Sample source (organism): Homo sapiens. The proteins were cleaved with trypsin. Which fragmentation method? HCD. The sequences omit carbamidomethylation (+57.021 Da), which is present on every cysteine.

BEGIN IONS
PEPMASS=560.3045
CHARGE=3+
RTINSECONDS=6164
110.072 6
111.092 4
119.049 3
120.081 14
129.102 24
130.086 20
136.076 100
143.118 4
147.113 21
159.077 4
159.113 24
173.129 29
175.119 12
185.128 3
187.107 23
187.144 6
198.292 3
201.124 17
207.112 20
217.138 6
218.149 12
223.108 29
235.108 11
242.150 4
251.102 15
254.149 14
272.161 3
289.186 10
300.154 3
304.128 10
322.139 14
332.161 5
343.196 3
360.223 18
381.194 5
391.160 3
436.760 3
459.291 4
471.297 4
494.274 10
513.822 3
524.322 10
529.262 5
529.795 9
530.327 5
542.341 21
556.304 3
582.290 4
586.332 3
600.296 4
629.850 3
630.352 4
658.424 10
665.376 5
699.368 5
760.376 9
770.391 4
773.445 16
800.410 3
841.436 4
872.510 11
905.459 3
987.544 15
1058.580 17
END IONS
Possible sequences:
* VSYASLADVDKAVAAAK (prob. 99%)
PTMs: none
Elemental formula: C74H123N19O25
Calculated mass: 1677.8938 Da
Precursor error: -1.2 ppm
Intensity explained: 73%
Backbone bonds with an ion: 15 of 16
Matched peaks:
129.102 → y1-H2O
130.086 → y1-NH3
136.076 → immonium Y
147.113 → y1
159.077 → int AS
159.113 → a2
185.128 → int LA
187.107 → b2
201.124 → y2-NH3
207.112 → int YA-CO
218.149 → y2
223.108 → int SY-CO
235.108 → int YA
242.150 → int AVA
251.102 → int SY
272.161 → y3-NH3
289.186 → y3
300.154 → int LAD
304.128 → int SYA-H2O
322.139 → int SYA
332.161 → b3-H2O
343.196 → y4-NH3
360.223 → y4
436.760 → y9^2
459.291 → y5
494.274 → y10^2
529.795 → y11^2
530.327 → y6
586.332 → y12^2
629.850 → y13^2
630.352 → y13^2+i
658.424 → y7
665.376 → y14^2
773.445 → y8
872.510 → y9
987.544 → y10
1058.580 → y11